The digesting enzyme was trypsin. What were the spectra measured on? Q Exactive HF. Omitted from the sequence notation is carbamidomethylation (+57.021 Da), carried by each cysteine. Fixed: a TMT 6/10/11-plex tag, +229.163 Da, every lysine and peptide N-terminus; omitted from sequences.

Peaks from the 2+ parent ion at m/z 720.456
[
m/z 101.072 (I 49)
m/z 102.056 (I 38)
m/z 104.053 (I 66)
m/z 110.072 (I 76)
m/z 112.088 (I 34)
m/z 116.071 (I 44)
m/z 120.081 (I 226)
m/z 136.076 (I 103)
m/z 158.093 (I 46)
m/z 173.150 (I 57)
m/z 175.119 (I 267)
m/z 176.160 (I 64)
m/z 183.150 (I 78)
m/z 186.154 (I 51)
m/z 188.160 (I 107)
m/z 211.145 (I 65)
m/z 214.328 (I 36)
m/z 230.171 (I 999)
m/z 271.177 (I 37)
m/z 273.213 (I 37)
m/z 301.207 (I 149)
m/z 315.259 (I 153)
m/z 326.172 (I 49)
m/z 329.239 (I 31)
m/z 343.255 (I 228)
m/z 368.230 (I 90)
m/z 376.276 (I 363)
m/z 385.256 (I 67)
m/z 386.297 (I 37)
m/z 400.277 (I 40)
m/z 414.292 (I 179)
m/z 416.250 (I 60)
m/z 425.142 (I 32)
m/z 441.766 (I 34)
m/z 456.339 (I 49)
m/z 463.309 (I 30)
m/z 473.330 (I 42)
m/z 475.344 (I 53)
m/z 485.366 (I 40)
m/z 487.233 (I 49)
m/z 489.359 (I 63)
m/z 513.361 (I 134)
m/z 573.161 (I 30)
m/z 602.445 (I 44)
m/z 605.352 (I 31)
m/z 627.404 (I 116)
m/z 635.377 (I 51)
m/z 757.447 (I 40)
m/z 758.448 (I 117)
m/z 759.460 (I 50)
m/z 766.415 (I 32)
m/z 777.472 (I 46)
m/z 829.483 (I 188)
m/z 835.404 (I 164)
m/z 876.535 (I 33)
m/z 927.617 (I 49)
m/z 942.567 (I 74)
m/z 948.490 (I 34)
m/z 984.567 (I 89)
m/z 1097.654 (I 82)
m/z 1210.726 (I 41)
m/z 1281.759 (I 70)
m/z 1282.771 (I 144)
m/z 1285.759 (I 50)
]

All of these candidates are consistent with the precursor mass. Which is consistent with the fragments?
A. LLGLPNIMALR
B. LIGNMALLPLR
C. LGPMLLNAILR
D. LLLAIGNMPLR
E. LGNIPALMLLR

B (LIGNMALLPLR). Ion types: b and y; matched: 6 for A, 11 for B, 4 for C, 6 for D and 5 for E.

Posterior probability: 99%
Labelled peaks:
immonium M: 104.053
immonium R-NH3: 112.088
y1-NH3: 158.093
y1: 175.119
tag ion: 230.171
y2-NH3: 271.177
a1: 315.259
b1: 343.255
y3-NH3: 368.230
y3: 385.256
b2: 456.339
a3: 485.366
b3: 513.361
b4: 627.404
b5: 758.448
b6: 829.483
b7: 942.567
y9: 984.567
y10: 1097.654